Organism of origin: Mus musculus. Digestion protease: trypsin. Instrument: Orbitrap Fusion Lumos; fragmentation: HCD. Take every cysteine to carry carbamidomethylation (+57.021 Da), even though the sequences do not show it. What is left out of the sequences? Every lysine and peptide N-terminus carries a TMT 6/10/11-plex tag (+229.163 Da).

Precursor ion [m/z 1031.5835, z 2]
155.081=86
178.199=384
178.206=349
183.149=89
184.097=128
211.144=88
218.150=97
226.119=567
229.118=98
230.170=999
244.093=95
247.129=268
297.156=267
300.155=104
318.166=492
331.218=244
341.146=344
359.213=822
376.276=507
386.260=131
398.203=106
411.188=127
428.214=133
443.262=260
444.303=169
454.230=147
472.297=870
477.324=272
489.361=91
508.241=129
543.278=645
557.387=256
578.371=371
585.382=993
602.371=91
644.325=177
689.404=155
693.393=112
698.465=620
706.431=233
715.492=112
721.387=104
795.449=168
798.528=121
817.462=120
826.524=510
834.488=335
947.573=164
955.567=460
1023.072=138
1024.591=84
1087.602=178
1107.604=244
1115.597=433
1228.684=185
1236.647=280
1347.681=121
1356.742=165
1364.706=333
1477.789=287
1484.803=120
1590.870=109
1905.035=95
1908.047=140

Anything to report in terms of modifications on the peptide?
No, none.

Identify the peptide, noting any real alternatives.
ELLLQECIQQTTK 0.99

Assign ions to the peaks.
230.17 -> whole tag, 331.22 -> a1, 359.21 -> b1, 376.28 -> y1, 444.30 -> a2, 472.30 -> b2, 477.32 -> y2, 557.39 -> a3, 578.37 -> y3, 585.38 -> b3, 689.40 -> y4-17, 698.47 -> b4, 706.43 -> y4, 798.53 -> a5, 817.46 -> y5-17, 826.52 -> b5, 834.49 -> y5, 947.57 -> y6, 955.57 -> b6, 1023.07 -> prec-17^2, 1087.60 -> a7, 1107.60 -> y7, 1115.60 -> b7, 1228.68 -> b8, 1236.65 -> y8, 1347.68 -> y9-17, 1356.74 -> b9, 1364.71 -> y9, 1477.79 -> y10, 1484.80 -> b10, 1590.87 -> y11